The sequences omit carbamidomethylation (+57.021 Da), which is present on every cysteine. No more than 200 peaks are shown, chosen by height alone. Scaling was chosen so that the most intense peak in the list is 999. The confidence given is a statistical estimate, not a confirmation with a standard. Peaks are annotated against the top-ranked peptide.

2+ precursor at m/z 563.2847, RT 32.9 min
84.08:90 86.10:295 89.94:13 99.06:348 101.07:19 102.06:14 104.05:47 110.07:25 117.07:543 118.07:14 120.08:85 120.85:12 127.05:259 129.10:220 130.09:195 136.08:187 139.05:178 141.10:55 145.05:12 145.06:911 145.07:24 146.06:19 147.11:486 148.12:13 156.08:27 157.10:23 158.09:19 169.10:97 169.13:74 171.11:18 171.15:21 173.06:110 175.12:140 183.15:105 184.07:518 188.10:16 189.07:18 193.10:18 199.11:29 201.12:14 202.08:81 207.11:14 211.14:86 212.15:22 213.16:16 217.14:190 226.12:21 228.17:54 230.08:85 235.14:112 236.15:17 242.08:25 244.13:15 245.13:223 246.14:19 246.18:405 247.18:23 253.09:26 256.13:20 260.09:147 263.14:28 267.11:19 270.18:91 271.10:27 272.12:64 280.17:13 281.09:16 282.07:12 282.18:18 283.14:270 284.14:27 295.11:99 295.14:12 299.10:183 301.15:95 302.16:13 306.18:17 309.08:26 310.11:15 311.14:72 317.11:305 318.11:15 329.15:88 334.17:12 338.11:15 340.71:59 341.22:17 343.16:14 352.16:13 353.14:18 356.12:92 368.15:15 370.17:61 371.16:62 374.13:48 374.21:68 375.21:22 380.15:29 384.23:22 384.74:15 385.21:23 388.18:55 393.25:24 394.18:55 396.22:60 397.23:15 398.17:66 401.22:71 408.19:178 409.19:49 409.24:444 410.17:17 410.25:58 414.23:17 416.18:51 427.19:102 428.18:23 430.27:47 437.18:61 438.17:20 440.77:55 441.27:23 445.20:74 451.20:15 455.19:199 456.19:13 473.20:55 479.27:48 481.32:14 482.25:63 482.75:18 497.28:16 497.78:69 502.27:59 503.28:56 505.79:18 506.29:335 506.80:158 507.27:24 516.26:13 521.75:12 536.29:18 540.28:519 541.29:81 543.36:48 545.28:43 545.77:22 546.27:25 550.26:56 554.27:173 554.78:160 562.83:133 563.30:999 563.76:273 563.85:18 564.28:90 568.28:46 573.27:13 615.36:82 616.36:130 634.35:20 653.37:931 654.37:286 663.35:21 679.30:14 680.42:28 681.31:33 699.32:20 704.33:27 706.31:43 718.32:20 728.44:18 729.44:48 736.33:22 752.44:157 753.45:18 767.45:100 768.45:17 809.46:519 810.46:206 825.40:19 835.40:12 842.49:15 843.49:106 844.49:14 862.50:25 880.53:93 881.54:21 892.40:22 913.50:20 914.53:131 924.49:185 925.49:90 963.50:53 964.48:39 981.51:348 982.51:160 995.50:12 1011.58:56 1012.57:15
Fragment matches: 147.11 y1, 246.18 y2, 409.24 y3, 540.28 y4, 653.37 y5, 752.44 y6, 809.46 y7, 924.49 y8, 981.51 y9, 145.06 b2, 202.08 b3, 317.11 b4, 374.13 b5, 473.20 b6, 129.10 y1-H2O, 130.09 y1-NH3, 228.17 y2-H2O, 963.50 y9-H2O, 964.48 y9-NH3, 482.25 y9-H2O^2, 127.05 b2-H2O, 184.07 b3-H2O, 299.10 b4-H2O, 356.12 b5-H2O, 455.19 b6-H2O, 568.28 b7-H2O, 117.07 a2, 445.20 a6, 554.27 precursor-H2O^2, 157.10 GV internal, 173.06 GD internal, 213.16 VI internal, 217.14 IM-CO internal, 230.08 GDG internal, 235.14 YV-CO internal, 242.08 SGD-H2O internal, 245.13 IM internal, 260.09 SGD internal, 263.14 YV internal, 267.11 MY-CO internal, 270.18 GVI internal, 272.12 DGV internal, 295.11 MY internal, 329.15 GDGV internal, 385.21 DGVI internal, 394.18 MYV internal, 401.22 GVIM internal, 408.19 IMY internal, 84.08 K-NH3 immonium, 86.10 L/I immonium, 104.05 M immonium, 136.08 Y immonium, 118.07 a2 13C, 146.06 b2 13C, 148.12 y1 13C, 236.15 YV-CO internal 13C, 246.14 IM internal 13C, 247.18 y2 13C, 318.11 b4 13C, 410.25 y3 13C, 482.75 y9-H2O^2 13C, 541.29 y4 13C, 554.78 precursor-H2O^2 13C, 654.37 y5 13C, 753.45 y6 13C, 810.46 y7 13C, 925.49 y8 13C, 982.51 y9 13C
Hits:
1. GSGDGVIMYVK, secure
PTMs: none | Monoisotopic mass: 1124.5536 Da | Matched intensity: 62% | Backbone bonds with an ion: 9 of 10 | Species: Psylliodes chrysocephalus | Precursor neutral mass: 1124.555 Da | Order not shown by the fragments: G1-S2

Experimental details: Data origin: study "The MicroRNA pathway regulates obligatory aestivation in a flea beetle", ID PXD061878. The sample was prepared from Psylliodes chrysocephalus. Sample details: material: whole body, adult females (pool of 4). The proteins underwent trypsin digestion. Fragmentation was carried out by HCD, with Q Exactive as the instrument.